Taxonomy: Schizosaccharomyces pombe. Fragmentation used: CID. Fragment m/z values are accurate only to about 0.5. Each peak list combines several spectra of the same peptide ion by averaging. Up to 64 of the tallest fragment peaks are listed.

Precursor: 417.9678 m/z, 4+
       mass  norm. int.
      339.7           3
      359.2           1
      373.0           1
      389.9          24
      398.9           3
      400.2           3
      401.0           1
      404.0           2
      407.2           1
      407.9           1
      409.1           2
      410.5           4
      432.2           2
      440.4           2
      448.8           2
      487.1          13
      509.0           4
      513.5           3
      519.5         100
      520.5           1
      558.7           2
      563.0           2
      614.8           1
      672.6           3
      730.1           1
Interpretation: LPDDLVHYFHGISR
ID confidence: 99%
Lower-ranked matches: none close
PTMs: none
From protein: Uncharacterized protein C16C9.05 (SPAC16C9.05, Q09819)
Position in protein: 195-208
Organism: Schizosaccharomyces pombe
Fragment annotation: 339.7 -> y(8)+++ | 410.5 -> y(10)+++ | 432.2 -> y(4) | 440.4 -> y(7)++ | 487.1 -> y(12)+++ | 509.0 -> y(8)++ | 519.5 -> y(13)+++ | 672.6 -> y(11)++